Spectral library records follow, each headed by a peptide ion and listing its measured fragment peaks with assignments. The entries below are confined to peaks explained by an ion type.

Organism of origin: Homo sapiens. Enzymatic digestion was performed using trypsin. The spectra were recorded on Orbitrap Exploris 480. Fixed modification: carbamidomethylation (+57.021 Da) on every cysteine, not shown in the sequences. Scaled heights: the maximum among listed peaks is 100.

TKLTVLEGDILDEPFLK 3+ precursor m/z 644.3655
120.081   17.91 <F immonium>
129.102   29.47 <y1-H2O>
130.087   7.71 <y1-NH3>
147.113   17.26 <y1>
173.128   5.18 <internal-TV-CO>
199.180   6.76 <internal-IL-CO>
201.123   15.77 <internal-TV>
215.140   9.75 <internal-LT>
217.134   10.13 <internal-PF-CO>
227.176   5.63 <internal-IL>
229.119   14.17 <internal-DI>
230.151   14.15 <b2>
243.134   9.63 <internal-LE>
245.077   4.31 <internal-DE>
245.128   15.01 <internal-PF>
260.197   17.97 <y2>
284.089   9.27 <internal-EGD-H2O>
286.139   5.74 <internal-GDI>
296.197   5.93 <internal-LTV-H2O>
302.100   7.59 <internal-EGD>
314.208   4.39 <internal-LTV>
342.133   7.47 <internal-DEP>
342.204   4.88 <internal-VLE>
343.234   6.32 <b3>
358.214   9.51 <internal-PFL>
407.267   5.02 <y3>
415.184   10.64 <internal-LEGD>
431.243   4.98 <y7 2+>
444.281   7.46 <b4>
479.272   5.36 <b9 2+>
489.199   6.63 <internal-DEPF>
504.319   64.99 <y4>
525.341   9.96 <b5-H2O>
543.352   22.75 <b5>
615.354   18.10 <y5-H2O>
633.360   26.73 <y5>
656.435   17.10 <b6>
730.371   5.90 <y6-H2O>
748.388   100.00 <y6>
767.467   4.09 <b7-H2O>
785.479   10.05 <b7>
842.488   5.69 <b8>
861.473   84.47 <y7>
939.523   10.30 <b9-H2O>
957.524   63.96 <b9>
974.547   10.14 <y8>
1052.589   4.80 <b10-H2O>
1070.608   21.33 <b10>
1146.612   11.72 <y10>
1275.643   4.10 <y11>
Match probability: 0.99